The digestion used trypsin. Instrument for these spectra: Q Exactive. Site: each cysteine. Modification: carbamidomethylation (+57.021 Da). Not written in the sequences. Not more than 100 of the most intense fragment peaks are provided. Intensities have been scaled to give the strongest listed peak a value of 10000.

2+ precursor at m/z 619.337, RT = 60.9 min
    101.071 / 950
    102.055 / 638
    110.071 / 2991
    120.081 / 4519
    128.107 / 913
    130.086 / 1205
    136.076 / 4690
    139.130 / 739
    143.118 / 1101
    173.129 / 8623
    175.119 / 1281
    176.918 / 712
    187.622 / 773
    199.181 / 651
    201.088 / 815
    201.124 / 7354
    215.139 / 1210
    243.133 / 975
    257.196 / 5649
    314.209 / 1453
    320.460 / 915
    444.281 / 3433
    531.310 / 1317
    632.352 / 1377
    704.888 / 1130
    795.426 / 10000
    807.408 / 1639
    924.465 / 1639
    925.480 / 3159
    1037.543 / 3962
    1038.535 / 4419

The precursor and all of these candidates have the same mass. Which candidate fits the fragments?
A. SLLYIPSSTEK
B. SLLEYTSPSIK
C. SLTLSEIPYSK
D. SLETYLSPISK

Option B: SLLEYTSPSIK.

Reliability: 99%
Ions assigned:
- y7, 795.426
- a2, 173.129
- b2, 201.124
- immonium Y, 136.076
- y9, 1037.543
- y4, 444.281
- y8, 924.465
- b3, 314.209
- y6, 632.352
- y5, 531.310
- LE-CO internal, 215.139
- y1-NH3, 130.086
- LE internal, 243.133
- immonium E, 102.055